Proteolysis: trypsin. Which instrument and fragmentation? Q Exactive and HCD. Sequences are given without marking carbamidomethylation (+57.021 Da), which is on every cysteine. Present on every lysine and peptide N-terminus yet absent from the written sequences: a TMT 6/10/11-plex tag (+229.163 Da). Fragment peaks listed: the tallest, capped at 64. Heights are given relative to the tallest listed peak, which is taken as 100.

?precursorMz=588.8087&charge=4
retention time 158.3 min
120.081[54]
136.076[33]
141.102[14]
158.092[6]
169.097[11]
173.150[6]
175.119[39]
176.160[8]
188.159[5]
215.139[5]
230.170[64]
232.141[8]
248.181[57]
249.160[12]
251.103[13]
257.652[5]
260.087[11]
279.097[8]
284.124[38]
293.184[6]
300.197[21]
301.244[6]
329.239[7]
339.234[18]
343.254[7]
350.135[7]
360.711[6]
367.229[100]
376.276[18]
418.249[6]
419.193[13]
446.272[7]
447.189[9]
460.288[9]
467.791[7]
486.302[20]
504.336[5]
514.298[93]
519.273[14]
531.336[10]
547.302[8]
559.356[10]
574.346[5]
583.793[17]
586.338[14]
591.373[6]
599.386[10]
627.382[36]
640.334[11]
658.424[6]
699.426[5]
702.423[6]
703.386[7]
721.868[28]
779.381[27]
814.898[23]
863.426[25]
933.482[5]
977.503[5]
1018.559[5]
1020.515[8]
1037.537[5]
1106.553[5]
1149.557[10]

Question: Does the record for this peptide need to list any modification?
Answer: Nope.

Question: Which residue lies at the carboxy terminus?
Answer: That is arginine (R).

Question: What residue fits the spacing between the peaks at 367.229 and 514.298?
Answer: gap=147.069; residue=phenylalanine (F); residue mass=147.068

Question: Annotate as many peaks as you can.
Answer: 175.12: y1 | 591.37: y4 | 360.71: y5^2+ | 1037.54: y8 | 519.27: y8^2+ | 583.79: y9^2+ | 640.33: y10^2+ | 721.87: y11^2+ | 779.38: y12^2+ | 814.90: y13^2+ | 863.43: y14^2+ | 367.23: b1 | 514.30: b2 | 257.65: b2^2+ | 627.38: b3 | 158.09: y1-NH3 | 574.35: y4-NH3 | 703.39: y5-NH3 | 933.48: y7-NH3 | 1020.52: y8-NH3 | 1149.56: y9-NH3 | 339.23: a1 | 486.30: a2 | 599.39: a3 | 141.10: int PA-CO | 169.10: int PA | 251.10: int DY-CO | 279.10: int DY | 284.12: int PAD | 350.14: int ADY | 447.19: int PADY | 120.08: immonium F | 136.08: immonium Y | 230.17: cleaved tag

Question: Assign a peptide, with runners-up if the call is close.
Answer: HFIPADYLESTEEFIRR
ID confidence: 0.99

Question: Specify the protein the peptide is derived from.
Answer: Sorbin and SH3 domain-containing protein 1 (SORBS1, Q9BX66), residues 716 to 732.

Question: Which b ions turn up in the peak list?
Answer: b1, b2 and b3.

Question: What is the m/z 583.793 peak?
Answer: Peak m/z 583.793 -> y9^2+: the last 9 residues (ESTEEFIRR), charge 2+.

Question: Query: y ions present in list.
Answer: y1, y4, y5, y8, y9, y10, y11, y12, y13 and y14.